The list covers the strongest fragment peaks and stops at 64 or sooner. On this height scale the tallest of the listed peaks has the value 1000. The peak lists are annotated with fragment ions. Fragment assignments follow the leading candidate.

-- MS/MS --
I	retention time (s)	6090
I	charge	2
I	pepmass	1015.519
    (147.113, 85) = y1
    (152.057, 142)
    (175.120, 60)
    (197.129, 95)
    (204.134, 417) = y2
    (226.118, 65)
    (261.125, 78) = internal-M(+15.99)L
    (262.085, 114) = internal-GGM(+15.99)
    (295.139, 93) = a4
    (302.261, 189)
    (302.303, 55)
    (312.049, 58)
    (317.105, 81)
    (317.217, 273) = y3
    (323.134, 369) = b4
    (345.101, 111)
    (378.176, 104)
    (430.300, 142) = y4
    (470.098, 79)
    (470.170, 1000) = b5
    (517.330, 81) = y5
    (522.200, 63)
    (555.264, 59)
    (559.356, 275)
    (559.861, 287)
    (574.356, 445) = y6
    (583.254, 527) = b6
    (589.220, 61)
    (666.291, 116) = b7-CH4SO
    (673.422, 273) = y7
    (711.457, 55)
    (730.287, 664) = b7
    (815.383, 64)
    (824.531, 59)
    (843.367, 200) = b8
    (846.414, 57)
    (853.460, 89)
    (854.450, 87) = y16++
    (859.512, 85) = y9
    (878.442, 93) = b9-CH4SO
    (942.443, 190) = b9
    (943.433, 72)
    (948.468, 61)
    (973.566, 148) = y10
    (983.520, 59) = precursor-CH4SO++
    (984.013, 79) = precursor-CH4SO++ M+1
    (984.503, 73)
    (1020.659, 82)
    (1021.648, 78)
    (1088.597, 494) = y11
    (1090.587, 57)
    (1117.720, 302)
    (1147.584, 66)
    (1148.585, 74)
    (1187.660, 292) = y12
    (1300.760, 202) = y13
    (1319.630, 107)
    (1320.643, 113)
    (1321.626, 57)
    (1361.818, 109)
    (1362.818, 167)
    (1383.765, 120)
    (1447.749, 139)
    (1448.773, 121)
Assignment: (-17.03)-QPGGM(+15.99)LM(+15.99)LVDNSVVGSIIGK
Probability correct: 99%
Calculated monoisotopic mass: 2029.0224 Da
Intensity explained: 63%
Bonds covered: 15 of 19
Protein match: K Homology domain-containing protein (Esi_0037_0044, D8LLL1)
Taxon: Ectocarpus siliculosus
Precursor neutral mass: 2029.023 Da
Stretches of unproven order: Q1-G4, S12-V13

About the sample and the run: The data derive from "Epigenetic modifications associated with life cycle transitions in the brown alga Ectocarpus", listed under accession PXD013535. The sample derives from Ectocarpus siliculosus. The digesting enzyme was trypsin. Fragment spectra were generated by HCD and measured on Q Exactive HF-X.